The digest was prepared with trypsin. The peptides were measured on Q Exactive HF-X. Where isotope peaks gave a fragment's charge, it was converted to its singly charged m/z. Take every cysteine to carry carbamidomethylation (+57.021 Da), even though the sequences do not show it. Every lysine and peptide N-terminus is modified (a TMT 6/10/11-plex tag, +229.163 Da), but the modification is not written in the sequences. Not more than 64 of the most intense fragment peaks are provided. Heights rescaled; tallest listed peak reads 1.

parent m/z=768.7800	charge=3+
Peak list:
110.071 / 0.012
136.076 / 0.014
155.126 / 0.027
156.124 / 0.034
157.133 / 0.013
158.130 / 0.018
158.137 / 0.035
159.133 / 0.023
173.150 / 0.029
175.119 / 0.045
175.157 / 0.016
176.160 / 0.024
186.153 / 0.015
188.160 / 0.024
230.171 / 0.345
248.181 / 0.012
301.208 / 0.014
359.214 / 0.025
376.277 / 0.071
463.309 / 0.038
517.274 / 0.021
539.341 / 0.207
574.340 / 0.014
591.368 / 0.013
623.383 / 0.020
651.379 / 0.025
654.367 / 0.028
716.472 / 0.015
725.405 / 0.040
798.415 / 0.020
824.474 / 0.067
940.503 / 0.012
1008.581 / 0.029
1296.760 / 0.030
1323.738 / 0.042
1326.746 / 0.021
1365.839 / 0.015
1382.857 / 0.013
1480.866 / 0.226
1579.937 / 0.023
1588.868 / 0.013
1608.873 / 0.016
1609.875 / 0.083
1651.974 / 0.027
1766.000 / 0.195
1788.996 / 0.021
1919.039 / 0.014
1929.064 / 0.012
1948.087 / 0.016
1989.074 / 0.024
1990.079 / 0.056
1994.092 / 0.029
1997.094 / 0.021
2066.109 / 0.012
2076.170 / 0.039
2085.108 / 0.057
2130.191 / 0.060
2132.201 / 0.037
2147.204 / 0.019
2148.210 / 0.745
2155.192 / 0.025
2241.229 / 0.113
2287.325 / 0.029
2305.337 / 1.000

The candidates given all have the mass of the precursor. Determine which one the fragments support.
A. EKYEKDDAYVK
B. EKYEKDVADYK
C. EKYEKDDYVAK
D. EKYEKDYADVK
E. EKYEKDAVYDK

The answer is B.

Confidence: 99%
Fragment ions:
cleaved tag 230.171
b6 1480.866
y2 539.341
b9 1766.000
y1 376.277
y5 824.474
y4 725.405
y7 1296.760
b4 1008.581
y3 654.367
b1 359.214
b7 1579.937
b5 1365.839
b2 716.472
imm. Y 136.076
y9 1588.868
b10 1929.064